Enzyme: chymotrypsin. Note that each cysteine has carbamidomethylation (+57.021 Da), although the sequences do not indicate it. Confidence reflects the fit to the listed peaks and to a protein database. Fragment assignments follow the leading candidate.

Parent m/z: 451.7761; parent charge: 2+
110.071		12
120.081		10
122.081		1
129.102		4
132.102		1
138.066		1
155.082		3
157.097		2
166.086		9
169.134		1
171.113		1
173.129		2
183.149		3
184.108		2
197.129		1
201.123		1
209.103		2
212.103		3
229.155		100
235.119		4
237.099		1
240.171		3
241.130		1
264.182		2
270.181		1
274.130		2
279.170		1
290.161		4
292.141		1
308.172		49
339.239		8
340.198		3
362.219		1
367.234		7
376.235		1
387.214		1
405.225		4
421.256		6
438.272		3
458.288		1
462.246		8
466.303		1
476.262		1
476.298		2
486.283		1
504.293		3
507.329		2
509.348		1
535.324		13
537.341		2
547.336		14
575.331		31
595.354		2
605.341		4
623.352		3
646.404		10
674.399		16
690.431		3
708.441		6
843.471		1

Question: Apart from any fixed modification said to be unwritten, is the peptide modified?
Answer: No, none.

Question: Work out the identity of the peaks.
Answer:
132.102 → y1+
229.155 → y2+
171.113 → b2+
308.172 → b3+
405.225 → b4+
462.246 → b5+
575.331 → b6+
674.399 → b7+
290.161 → b3-H2O+
387.214 → b4-H2O+
547.336 → a6+
646.404 → a7+
155.082 → PG internal
169.134 → VP-CO internal
197.129 → VP internal
209.103 → AH internal
235.119 → HP internal
270.181 → GLV internal
292.141 → HPG internal
367.234 → PGLV internal
110.071 → H immonium

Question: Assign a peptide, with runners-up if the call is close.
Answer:
  VAHPGLVPL	very strong

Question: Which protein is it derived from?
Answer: Bifunctional glyoxylate cycle protein (icl-1, Q10663), residues 802 to 810.

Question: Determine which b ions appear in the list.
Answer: b2, b3, b4, b5, b6 and b7.

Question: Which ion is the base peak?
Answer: m/z 229.155 represents y2+, namely the last 2 residues (PL), charge 1+.

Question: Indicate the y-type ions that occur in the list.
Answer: y1 and y2.